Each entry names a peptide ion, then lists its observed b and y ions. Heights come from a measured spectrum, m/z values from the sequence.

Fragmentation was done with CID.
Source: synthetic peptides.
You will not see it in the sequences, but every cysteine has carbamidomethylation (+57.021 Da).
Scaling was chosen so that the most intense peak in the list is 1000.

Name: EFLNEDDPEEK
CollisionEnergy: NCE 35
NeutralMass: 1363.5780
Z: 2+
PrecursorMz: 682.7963
mzs: [502.251, 732.305, 975.390, 861.347, 617.278, 1088.474, 863.342, 618.275, 1089.437, 277.118, 488.199, 633.288, 276.155, 390.202, 748.315, 1218.480, 504.245, 405.198]
intensities: [1000, 990, 850, 680, 490, 310, 230, 190, 180, 130, 130, 110, 90, 60, 60, 60, 50, 30]
ion: ["y4", "y6", "y8", "y7", "y5", "y9", "b7", "y10^2", "b9", "b2", "y8^2", "b5", "y2", "b3", "b6", "b10", "b4", "y3"]

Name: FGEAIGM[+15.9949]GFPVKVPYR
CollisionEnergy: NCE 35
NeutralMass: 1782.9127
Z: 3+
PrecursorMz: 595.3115
mzs: [633.837, 725.897, 690.379, 790.419, 818.929, 518.261, 405.177, 429.763, 779.339, 858.520, 531.808, 334.140, 575.282, 662.398, 205.097, 926.408, 761.467, 605.326, 675.350, 722.318, 723.876, 1122.529, 331.703, 381.237, 503.298, 534.303, 435.235, 625.816, 805.408]
intensities: [1000, 740, 510, 420, 420, 260, 220, 210, 190, 190, 150, 110, 110, 100, 90, 90, 80, 70, 50, 50, 50, 50, 40, 40, 40, 40, 30, 20, 20]
ion: ["y11^2", "y13^2", "y12^2", "y14^2", "y15^2", "b5", "b4", "y7^2", "b8", "y7", "y9^2", "b3", "b6", "y5", "b2", "b9", "y6", "y10^2", "b13^2", "b7", "b14^2", "b11", "y5^2", "y6^2", "y8^2", "y4", "y3", "b12^2", "b15^2"]

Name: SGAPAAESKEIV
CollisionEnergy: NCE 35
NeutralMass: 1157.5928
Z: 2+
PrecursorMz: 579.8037
mzs: [521.264, 507.777, 472.258, 928.437, 464.722, 1041.521, 943.509, 455.225, 704.383, 775.420, 384.188, 536.288, 231.170, 488.308, 584.267, 671.299, 799.394, 846.457, 216.098, 313.151, 400.201]
intensities: [1000, 680, 500, 330, 140, 120, 90, 80, 70, 70, 60, 50, 40, 40, 30, 30, 30, 30, 20, 10, 10]
ion: ["b11^2", "y10^2", "y9^2", "b10", "b10^2", "b11", "y9", "b6", "y6", "y7", "b5", "y11^2", "y2", "y4", "b7", "b8", "b9", "y8", "b3", "b4", "b9^2"]

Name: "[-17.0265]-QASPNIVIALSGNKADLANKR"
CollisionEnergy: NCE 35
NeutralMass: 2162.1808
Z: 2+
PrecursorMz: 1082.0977
mzs: [1357.755, 594.288, 1173.633, 601.378, 1470.839, 1286.718, 1562.817, 693.357, 1569.907, 877.478, 806.441, 481.204, 787.442, 1086.601, 947.547, 716.405, 785.457, 915.537, 1989.076, 735.923, 990.562, 1029.580, 488.294, 679.381, 1447.790, 841.999, 417.257, 367.161, 643.862, 1026.582, 688.880, 724.399, 838.454, 899.021, 930.994, 995.042, 1134.615, 1248.658, 1675.901, 1682.991, 1860.981, 587.320, 873.973, 1376.753, 1797.034]
intensities: [1000, 960, 890, 690, 590, 570, 440, 400, 350, 230, 220, 190, 190, 170, 160, 140, 140, 130, 130, 120, 110, 110, 60, 60, 60, 50, 40, 30, 30, 30, 20, 20, 20, 20, 20, 20, 20, 20, 20, 20, 20, 10, 10, 10, 10]
ion: ["y13", "b6", "y11", "y5", "y14", "y12", "b16", "b7", "y15", "b9", "b8", "b5", "y7", "y10", "y18^2", "y6", "y15^2", "y8", "b20", "y14^2", "b10", "y9", "y4", "y13^2", "b15", "y16^2", "y3", "b4", "y12^2", "y20^2", "b14^2", "b15^2", "b17^2", "y17^2", "b19^2", "b20^2", "b12", "b13", "b17", "y16", "b19", "y11^2", "b18^2", "b14", "y17"]

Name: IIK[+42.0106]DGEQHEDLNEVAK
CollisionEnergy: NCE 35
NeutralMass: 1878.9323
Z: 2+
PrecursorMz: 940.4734
mzs: [827.389, 1368.639, 1054.516, 917.457, 1207.559, 1483.666, 883.931, 673.388, 684.823, 782.368, 788.415, 1092.532, 1320.643, 397.281, 560.304, 1563.729, 826.430, 867.421, 1182.575, 1434.686, 963.489, 742.337, 1662.797, 1653.771, 512.308, 446.261, 604.283, 656.312, 660.825, 698.372, 1311.618, 1733.834, 317.218, 717.847, 591.791, 831.902, 459.232]
intensities: [1000, 710, 540, 500, 490, 470, 390, 360, 310, 310, 210, 210, 190, 170, 170, 170, 150, 140, 140, 140, 130, 120, 120, 100, 90, 80, 70, 70, 70, 70, 70, 60, 40, 40, 30, 30, 10]
ion: ["y14^2", "y12", "y9", "y8", "b10", "y13", "y15^2", "y6", "y12^2", "b13^2", "y7", "b9", "b11", "b3", "y5", "b13", "b7", "b15^2", "y10", "b12", "b8", "y13^2", "b14", "y14", "b4", "y4", "b10^2", "y11^2", "b11^2", "b6", "y11", "b15", "y3", "b12^2", "y10^2", "b14^2", "y8^2"]

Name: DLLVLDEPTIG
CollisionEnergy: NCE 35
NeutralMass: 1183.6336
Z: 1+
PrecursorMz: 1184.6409
mzs: [1109.609, 798.424, 996.525, 554.355, 669.382, 843.446, 387.224, 441.271, 744.377, 516.266]
intensities: [1000, 330, 130, 30, 30, 30, 20, 20, 20, 10]
ion: ["b10", "b7", "b9", "b5", "b6", "y8", "y4", "b4", "y7", "y5"]

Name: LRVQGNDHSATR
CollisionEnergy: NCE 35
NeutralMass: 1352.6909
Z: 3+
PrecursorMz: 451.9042
mzs: [434.236, 286.151, 783.411, 571.295, 347.204, 277.674, 429.197, 504.254, 497.319, 369.261, 668.384, 460.738, 334.696, 343.664, 554.341, 590.297, 686.322, 392.209, 175.119, 270.192, 276.167, 400.686, 539.773, 542.760, 857.386, 493.226]
intensities: [1000, 385, 346, 231, 192, 173, 173, 173, 154, 115, 115, 96, 77, 77, 77, 77, 77, 58, 38, 38, 38, 38, 38, 38, 38, 19]
ion: ["y4", "y5^2", "b7", "y5", "y3", "b5^2", "y8^2", "b9^2", "b4", "b3", "b6", "b8^2", "b6^2", "y6^2", "b5", "b11^2", "y6", "b7^2", "y1", "b2", "y2", "y7^2", "b10^2", "y10^2", "y8", "y9^2"]

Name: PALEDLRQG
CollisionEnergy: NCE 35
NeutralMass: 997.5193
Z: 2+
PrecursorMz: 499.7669
mzs: [830.437, 473.283, 717.353, 526.251, 588.310, 462.251, 169.097, 901.474, 282.181, 411.224, 360.199, 795.436, 451.241, 398.222, 415.722, 639.335, 204.098, 237.145, 359.180]
intensities: [1000, 900, 710, 490, 480, 420, 300, 280, 230, 200, 160, 160, 80, 70, 70, 60, 30, 10, 10]
ion: ["y7", "y4", "y6", "b5", "y5", "b8^2", "b2", "y8", "b3", "b4", "y3", "b7", "y8^2", "b7^2", "y7^2", "b6", "y2", "y4^2", "y6^2"]